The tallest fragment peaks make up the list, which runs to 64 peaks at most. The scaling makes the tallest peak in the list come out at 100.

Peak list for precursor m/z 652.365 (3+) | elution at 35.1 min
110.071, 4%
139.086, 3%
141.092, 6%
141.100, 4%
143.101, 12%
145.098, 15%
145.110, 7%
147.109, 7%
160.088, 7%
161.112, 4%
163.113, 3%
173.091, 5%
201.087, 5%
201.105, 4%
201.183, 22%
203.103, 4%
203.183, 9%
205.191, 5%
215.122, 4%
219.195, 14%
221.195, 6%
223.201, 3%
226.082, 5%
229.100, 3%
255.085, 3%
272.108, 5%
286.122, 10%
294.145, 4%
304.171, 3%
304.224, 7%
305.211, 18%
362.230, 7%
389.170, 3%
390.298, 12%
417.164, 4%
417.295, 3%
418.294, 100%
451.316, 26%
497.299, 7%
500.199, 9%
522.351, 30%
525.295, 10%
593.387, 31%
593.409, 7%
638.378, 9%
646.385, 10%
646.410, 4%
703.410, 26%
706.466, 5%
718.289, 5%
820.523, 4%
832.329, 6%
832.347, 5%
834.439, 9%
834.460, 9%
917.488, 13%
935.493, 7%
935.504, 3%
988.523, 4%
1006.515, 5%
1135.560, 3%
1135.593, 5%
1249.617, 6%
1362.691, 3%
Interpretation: [iTRAQ8plex]-LPMGMTAENLAAK[iTRAQ8plex] [99%]
Calculated mass: 1954.0841 Da
Cleavages seen: 11 of 12
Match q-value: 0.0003
Peak labels: 418.294 b(1) | 593.387 y(3) | 522.351 y(2) | 451.316 y(1) | 703.410 b(4) | 305.211 intact tag | 145.098 TA-CO internal | 917.488 b(6)-H2O | 390.298 a(1) | 286.122 PMG internal | 646.385 b(3) | 834.460 b(5) | 1249.617 b(9) | 201.087 AE internal | 173.091 TA internal | 1135.593 b(8) | 706.466 y(4) | 1006.515 b(7) | 820.523 y(5) | 201.105 PM-CO internal | 988.523 b(7)-H2O | 417.164 PMGM internal | 935.504 b(6) | 1362.691 b(10) | 229.100 PM internal

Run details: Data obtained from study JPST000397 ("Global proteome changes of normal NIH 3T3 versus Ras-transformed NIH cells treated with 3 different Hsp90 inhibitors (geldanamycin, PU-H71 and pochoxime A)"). This one is from Mus musculus. Cell pellets after 24 h inhibitor or DMSO treatment; tryptic digestion, iTRAQ 8-plex labelling, peptide fractionation, LC-MS/MS on TripleTOF 5600, quantification with ProteinPilot. Experimental condition: material: cultured fibroblast cells; time: 24 h treatment; medium: DMEM with 10% fetal bovine serum; mixed in run: normal NIH-3T3 and Ras-transformed NIH-3T3 cells treated with vehicle (DMSO), geldanamycin, PU-H71 or pochoxime A. Protein cleavage by trypsin. Instrument of acquisition: TripleTOF 5600.